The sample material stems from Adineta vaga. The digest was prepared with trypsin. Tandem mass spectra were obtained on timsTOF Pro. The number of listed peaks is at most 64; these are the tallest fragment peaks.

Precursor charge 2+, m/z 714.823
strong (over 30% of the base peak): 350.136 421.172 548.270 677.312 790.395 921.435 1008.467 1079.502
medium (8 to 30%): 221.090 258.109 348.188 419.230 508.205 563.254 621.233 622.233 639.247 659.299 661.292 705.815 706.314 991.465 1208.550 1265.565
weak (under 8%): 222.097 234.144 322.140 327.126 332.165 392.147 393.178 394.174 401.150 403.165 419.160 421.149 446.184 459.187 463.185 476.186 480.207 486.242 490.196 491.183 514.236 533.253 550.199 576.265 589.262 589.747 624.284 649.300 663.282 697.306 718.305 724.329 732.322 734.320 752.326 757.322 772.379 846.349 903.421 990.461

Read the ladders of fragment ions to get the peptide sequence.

The precursor has m/z 714.823 and charge 2+, which gives a neutral mass of 1427.631 Da.

y series, reading in from the C-terminus, initial value water plus a proton (19.018):
y2 234.144: +215.126 = a mass that would fit K + S
y3 348.188: +114.044 = N
y4 419.230: +71.042 = A
y5 548.270: +129.040 = E
y6 677.312: +129.042 = E
y7 790.395: +113.083 = L/I
y8 921.435: +131.040 = M
y9 1008.467: +87.032 = S
y10 1079.502: +71.035 = A
y11 1208.550: +129.048 = E
y12 1265.565: +57.015 = G
Subtracting the last y ion from MH+: 163.07 = Y

b ions, from the N-terminus, starting at a proton (1.007):
b2 221.090: +220.083 = a mass that would fit G + Y
b3 350.136: +129.046 = E
b4 421.172: +71.036 = A
b5 508.205: +87.033 = S
b6 639.247: +131.042 = M
b7 752.326: +113.079 = L/I

Putting the steps together: YGEASMLEEAN{215.126}. This is not a full sequence. Mass does not tell L from I, so L stands for either.

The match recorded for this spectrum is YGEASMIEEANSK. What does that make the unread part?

215.126: SK, 215.127 by calculation
Its calculated mass is 1427.624 Da, and the precursor gives 1427.631.

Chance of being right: 99%
Fragment annotation: 221.090 b2, 234.144 y2, 258.109 int GEA, 322.140 a3, 332.165 int SMI, 348.188 y3, 350.136 b3, 393.178 a4, 403.165 b4-H2O, 419.160 int EASM, 419.230 y4, 421.172 b4, 480.207 a5, 490.196 b5-H2O, 508.205 b5, 548.270 y5, 621.233 b6-H2O, 624.284 y12-H2O^2, 639.247 b6, 659.299 y6-H2O, 677.312 y6, 705.815 parent-H2O^2, 706.314 parent-NH3^2, 734.320 b7-H2O, 752.326 b7, 772.379 y7-H2O, 790.395 y7, 903.421 y8-H2O, 921.435 y8, 990.461 y9-H2O, 1008.467 y9, 1079.502 y10, 1208.550 y11, 1265.565 y12